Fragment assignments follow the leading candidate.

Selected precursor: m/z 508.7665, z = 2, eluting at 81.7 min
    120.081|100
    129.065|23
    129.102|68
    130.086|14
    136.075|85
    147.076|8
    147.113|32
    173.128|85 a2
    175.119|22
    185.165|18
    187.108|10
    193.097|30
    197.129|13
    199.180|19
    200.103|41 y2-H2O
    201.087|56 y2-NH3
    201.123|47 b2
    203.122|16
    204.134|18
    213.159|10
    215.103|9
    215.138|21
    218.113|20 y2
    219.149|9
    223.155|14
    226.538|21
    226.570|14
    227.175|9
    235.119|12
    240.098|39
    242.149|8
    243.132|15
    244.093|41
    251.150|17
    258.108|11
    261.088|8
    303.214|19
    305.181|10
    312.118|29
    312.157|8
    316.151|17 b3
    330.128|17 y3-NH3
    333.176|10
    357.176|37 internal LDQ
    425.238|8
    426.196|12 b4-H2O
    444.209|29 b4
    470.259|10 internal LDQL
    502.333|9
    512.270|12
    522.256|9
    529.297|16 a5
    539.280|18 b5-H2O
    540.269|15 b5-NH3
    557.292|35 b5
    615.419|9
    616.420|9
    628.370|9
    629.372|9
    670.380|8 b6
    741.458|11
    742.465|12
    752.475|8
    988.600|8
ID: SLDQLIEQA
Chance of being right: 0.99
Modifications: none
Calculated monoisotopic mass: 1015.5186 Da
Precursor mass error: -0.1 ppm
From protein: ABC-type dipeptide transport system, periplasmic component (Ferpe_0761, H9UBI5)
Protein positions: 544-552
Species: Fervidobacterium pennivorans
Measured neutral mass: 1015.518 Da
Termini: one end was not made by the enzyme
Order not shown by the fragments: S1-L2, Q8-A9

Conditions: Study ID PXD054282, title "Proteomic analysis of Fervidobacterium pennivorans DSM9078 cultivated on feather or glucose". The specimen is from Fervidobacterium pennivorans DSM 9078. Recorded for this sample: strain: DSM 9078; genome: CP003260. Proteolysis was carried out with trypsin. MS instrument: Orbitrap Exploris 480.